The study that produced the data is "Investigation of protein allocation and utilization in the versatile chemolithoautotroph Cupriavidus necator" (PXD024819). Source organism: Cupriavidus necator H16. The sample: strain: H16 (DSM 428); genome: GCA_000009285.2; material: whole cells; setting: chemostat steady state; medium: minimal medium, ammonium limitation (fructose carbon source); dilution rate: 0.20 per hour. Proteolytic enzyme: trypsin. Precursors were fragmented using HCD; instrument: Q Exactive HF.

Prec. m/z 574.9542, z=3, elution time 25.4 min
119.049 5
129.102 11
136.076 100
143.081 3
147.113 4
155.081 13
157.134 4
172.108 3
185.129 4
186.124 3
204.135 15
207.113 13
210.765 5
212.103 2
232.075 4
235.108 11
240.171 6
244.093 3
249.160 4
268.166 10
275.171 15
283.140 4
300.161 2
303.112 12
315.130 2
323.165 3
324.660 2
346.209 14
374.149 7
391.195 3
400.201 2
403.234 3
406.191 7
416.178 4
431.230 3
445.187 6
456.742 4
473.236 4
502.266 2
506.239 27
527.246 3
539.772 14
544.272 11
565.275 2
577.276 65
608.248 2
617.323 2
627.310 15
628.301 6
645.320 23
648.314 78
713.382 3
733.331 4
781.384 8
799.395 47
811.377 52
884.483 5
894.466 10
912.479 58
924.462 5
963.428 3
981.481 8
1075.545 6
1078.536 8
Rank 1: KTDQATPGLYAAC[Carbamidomethyl]AAGK
Reliability: high
PTMs: carbamidomethylation on C13
Chemical formula: C73H119N21O25S
Explained intensity: 92%
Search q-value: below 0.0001
Protein: Type VI secretion system tube protein Hcp (H16_B2432, Q0JYG0)
Position in protein: 63-79
Order not fixed by the main ion series: K1-Q4
Assigned peaks:
y1	147.113
y2	204.135
y3	275.171
y4	346.209
y5	506.239
y6	577.276
y7	648.314
y7^2	324.660
y8	811.377
y8^2	406.191
y9	924.462
y10	981.481
y11	1078.536
y11^2	539.772
b4	473.236
b5	544.272
b6	645.320
b6^2	323.165
b8	799.395
b8^2	400.201
b9	912.479
b9^2	456.742
b10	1075.545
y1-H2O	129.102
y2-H2O	186.124
b5-NH3	527.246
b6-H2O	627.310
b8-H2O	781.384
b8-H2O^2	391.195
b9-H2O	894.466
b11-NH3^2	565.275
a6	617.323
a9	884.483
int AA	143.081
int PG	155.081
int YA-CO	207.113
int AC[Carbamidomethyl]	232.075
int YA	235.108
int DQ	244.093
int PGL	268.166
int AAC[Carbamidomethyl]	303.112
int DQA	315.130
int AAC[Carbamidomethyl]A	374.149
int TDQA	416.178
int PGLY	431.230
int PGLYA	502.266
immonium Y	136.076